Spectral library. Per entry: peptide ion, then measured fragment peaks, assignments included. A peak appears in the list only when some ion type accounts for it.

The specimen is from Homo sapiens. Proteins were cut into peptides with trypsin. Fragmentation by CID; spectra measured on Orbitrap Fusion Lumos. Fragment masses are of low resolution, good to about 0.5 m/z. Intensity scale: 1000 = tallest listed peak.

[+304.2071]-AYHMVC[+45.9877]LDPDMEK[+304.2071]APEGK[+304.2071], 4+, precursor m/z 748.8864
338.62 -- 160 "b3++"
367.83 -- 78 "y4++"
376.20 -- 27 "b1"
404.30 -- 207 "b4++"
451.36 -- 43 "y1"
453.84 -- 337 "b5++"
508.37 -- 64 "y2"
528.19 -- 177 "b6++"
539.36 -- 111 "b2"
540.33 -- 42 "b2 iso1"
570.77 -- 267 "y10+++"
642.52 -- 1000 "b8++"
676.47 -- 53 "b3"
730.18 -- 233 "b13+++"
734.47 -- 414 "y4"
735.46 -- 151 "y4 iso1"
805.43 -- 71 "y5"
807.41 -- 48 "b4"
855.64 -- 737 "y10++"
906.51 -- 38 "b5"
913.06 -- 283 "y11++"
969.81 -- 104 "y12++"
1044.27 -- 209 "y13++"
1093.61 -- 117 "y14++"
1130.15 -- 139 "b14++"
1283.64 -- 69 "b8"
1284.57 -- 50 "b8 iso1"
Confidence in the match: almost certain, 99%